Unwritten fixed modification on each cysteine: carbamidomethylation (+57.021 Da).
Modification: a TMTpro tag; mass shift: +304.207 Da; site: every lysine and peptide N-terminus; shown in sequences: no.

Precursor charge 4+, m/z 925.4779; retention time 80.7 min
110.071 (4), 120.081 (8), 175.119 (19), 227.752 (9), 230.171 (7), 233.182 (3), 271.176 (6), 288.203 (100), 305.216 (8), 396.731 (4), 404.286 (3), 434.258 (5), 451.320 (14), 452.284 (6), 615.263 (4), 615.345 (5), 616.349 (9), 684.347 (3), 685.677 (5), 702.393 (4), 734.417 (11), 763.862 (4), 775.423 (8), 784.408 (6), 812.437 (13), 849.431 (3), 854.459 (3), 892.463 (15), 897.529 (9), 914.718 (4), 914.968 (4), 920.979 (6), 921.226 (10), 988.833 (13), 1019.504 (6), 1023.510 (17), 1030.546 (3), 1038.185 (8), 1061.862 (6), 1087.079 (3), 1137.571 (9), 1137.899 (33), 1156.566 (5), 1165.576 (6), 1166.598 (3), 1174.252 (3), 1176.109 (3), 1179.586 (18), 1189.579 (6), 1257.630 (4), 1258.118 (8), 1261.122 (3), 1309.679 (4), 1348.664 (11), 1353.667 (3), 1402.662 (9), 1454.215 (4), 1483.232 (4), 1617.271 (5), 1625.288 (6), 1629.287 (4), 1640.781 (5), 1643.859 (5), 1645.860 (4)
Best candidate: ETTRPFSN(+0.98)ECLGTTRPVVPIDSSDFALDIR
Confidence: very low, 30%
Not ruled out: ETTRPFSNECLGTTRPVVPIDSSDFALDIR as its M+1 isotope - very low, 5%
Measured neutral mass: 3697.882 Da
Fragment annotation (top candidate): 175.119 y1 +R, 288.203 y2 +I, 734.417 y6, 849.431 y7 +D, 1023.510 y9 +SS, 1348.664 y12 +PID, 1643.859 y15 +PVV, 1166.598 y21 2+, 1454.215 y26 2+, 434.258 b1 +E, 396.731 b4 2+ +TTR, 684.347 b9 2+, 1640.781 b11 +CL, 1176.109 b18 2+, 784.408 b18 3+, 854.459 b20 3+ +PI, 1483.232 b24 2+, 1038.185 b25 3+ +F, 1061.862 b26 3+ +A, 1137.899 b28 3+ +LD, 271.176 y2-NH3, 775.423 b4-NH3, 1019.504 b15-H2O 2+, 920.979 precursor-H2O 4+, 921.226 precursor-NH3 4+, 615.263 int. PIDSSD, 120.081 imm F, 305.216 whole tag

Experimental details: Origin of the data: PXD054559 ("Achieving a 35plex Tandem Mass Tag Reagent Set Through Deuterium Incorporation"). In terms of species, the sample is from Homo sapiens. Experimental condition: material: cells. The proteins underwent trypsin digestion. Spectra were acquired by HCD fragmentation.